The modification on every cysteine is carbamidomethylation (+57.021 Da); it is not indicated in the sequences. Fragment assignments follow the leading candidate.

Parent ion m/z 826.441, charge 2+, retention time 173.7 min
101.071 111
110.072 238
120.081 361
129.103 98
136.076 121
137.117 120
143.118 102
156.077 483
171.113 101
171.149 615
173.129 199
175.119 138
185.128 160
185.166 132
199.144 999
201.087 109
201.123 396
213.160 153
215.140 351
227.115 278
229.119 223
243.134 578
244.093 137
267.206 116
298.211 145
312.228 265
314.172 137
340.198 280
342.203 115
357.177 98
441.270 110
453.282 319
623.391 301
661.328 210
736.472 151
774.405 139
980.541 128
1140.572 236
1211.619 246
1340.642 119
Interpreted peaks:
156.08 → y(1) +H
227.12 → y(2) +A
340.20 → y(3) +L
453.28 → y(4) +I
623.39 → y(6) +GI
736.47 → y(7) +L
980.54 → y(9) +DE
1140.57 → y(10) +C
1211.62 → y(11) +A
1340.64 → y(12) +E
199.14 → b(2) +VV
312.23 → b(3) +I
441.27 → b(4) +E
171.15 → a(2)
143.12 → internal LG-CO
171.11 → internal LG
185.13 → internal LA
185.17 → internal VI-CO
201.09 → internal EA
213.16 → internal VI
215.14 → internal IE-CO
243.13 → internal IE
298.21 → internal ILA
314.17 → internal IEA
342.20 → internal VIE
110.07 → Imm-H
Match: VVIEACDELGIILAH - 99%
Elemental formula: C73H122N18O23S
Intensity explained: 74%
Bonds covered: 11 of 14
Protein: Bifunctional purine biosynthesis protein ATIC (ATIC, P31939)
Location: 570-584
Protein's organism: Homo sapiens
Neutral mass: 1650.867 Da
Order not fixed by the main ion series: D7-E8, G10-I11

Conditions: Material from Homo sapiens was analysed. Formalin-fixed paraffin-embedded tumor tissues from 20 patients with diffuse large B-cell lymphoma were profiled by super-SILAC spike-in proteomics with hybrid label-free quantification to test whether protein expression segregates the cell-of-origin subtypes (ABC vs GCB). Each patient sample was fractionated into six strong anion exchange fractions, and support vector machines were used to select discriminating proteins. Recorded for this sample: material: formalin-fixed paraffin-embedded tumor tissue; clinical group: diffuse large B-cell lymphoma; mixed: patient tumor and super-SILAC cell line standard; extract: tryptic peptides, strong anion exchange fractionation. For these spectra the fragmentation method was HCD.